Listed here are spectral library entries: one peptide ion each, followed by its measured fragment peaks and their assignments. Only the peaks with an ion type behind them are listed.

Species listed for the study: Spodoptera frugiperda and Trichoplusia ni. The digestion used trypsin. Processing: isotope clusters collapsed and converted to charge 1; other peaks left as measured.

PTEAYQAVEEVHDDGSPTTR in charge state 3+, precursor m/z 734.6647
136.076 15 imm. Y
171.113 33 a2
175.120 6 y1
181.097 23 b2-H2O
199.108 20 b2
200.103 4 int QA
201.088 5 int EA
203.103 5 int TT
229.118 4 int VE
231.098 13 int TE
241.082 4 int EE-H2O
259.092 6 int EE
284.124 4 int TEA-H2O
292.130 17 int YQ
300.154 4 a3
302.135 17 int TEA
310.140 22 b3-H2O
328.151 22 b3
358.162 6 int VEE
363.166 20 int AYQ
381.178 6 b4-H2O
399.188 26 b4
429.196 4 int AVEE
457.241 5 y4-NH3
474.267 17 y4
493.221 30 y9(2+)
534.255 10 a5
561.302 5 y5
562.250 5 b5
618.321 59 y6
690.311 6 b6
761.349 10 b7
811.876 6 y15-H2O(2+)
848.375 69 y8
860.419 4 b8
968.409 5 y9-NH3
985.435 100 y9
993.442 4 y18-H2O(2+)
1084.504 46 y10
1195.540 4 y11-H2O
1213.545 39 y11
1324.577 20 y12-H2O
1342.588 80 y12
1441.658 52 y13
1512.695 77 y14
1623.731 27 y15-NH3
1640.755 12 y15
1803.811 23 y16
1874.858 12 y17
2003.886 14 y18
2104.948 14 y19
Confidence in the match: 0.90

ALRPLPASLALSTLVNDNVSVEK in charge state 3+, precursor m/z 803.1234
129.102 2 y1-H2O
147.113 3 y1
169.097 3 int PA
187.143 2 int TL-CO
201.124 2 int SL
211.145 2 int PL
215.140 2 int TL
230.077 11 int ND
258.144 7 y2-H2O
276.156 4 y2
341.227 4 b3
375.226 3 y3
462.260 13 y4
551.371 6 b5
675.367 8 y6
719.461 4 b7
788.476 9 b8-H2O
790.394 7 y7
806.490 43 b8
901.562 29 b9-H2O
904.438 36 y8
919.571 21 b9
962.619 3 a10
990.610 100 b10
1003.504 47 y9
1075.698 2 a11
1103.691 11 b11
1190.728 2 b12
1217.632 7 y11
1273.759 7 b13-H2O
1291.776 8 b13
1304.668 17 y12
Confidence in the match: 0.99

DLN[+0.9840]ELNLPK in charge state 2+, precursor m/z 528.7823
129.102 5 y1-H2O
147.112 2 y1
201.123 100 a2
226.155 5 y2-H2O
228.133 4 int LN
229.118 18 b2
244.165 31 y2
245.077 11 int N[+0.9840]E
344.146 3 b3
357.251 5 y3
358.161 3 int LN[+0.9840]E
471.290 3 y4
472.205 13 int N[+0.9840]ELN
473.192 3 b4
584.379 10 y5
713.412 16 y6
828.446 72 y7
Confidence in the match: 0.99

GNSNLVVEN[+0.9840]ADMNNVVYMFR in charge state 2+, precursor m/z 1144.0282
172.072 5 b2
175.119 7 y1
202.082 7 int NS
228.134 2 int NL
259.102 2 b3
315.167 8 int SNL
322.188 5 y2
327.204 2 int NLV
355.139 2 b4-H2O
356.121 5 b4-NH3
373.148 2 b4
414.233 3 int SNLV
453.233 6 y3
458.238 3 a5
468.222 2 b5-H2O
469.203 12 b5-NH3
486.230 14 b5
568.272 9 b6-NH3
585.298 7 b6
616.295 19 y4
684.360 1 b7
715.355 10 y5
1042.519 6 y8
1173.557 31 y9
1288.581 25 y10
1359.622 55 y11
1474.651 75 y12
1585.686 12 y13-H2O
1603.687 84 y13
1702.755 100 y14
1801.832 14 y15
Confidence in the match: 0.99

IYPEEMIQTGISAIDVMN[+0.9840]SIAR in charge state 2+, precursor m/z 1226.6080
175.119 8 y1
227.103 24 int PE
249.161 8 a2
356.143 53 int PEE
446.275 100 y4
487.184 43 int PEEM
503.217 9 int EEMI
561.300 23 y5
600.269 18 int PEEMI
692.341 11 y6
763.340 11 b6
791.404 24 y7
906.436 10 y8
1019.517 7 y9
1177.591 71 y11
1347.695 45 y13
1448.745 28 y14
1559.772 12 y15-NH3
Confidence in the match: 0.99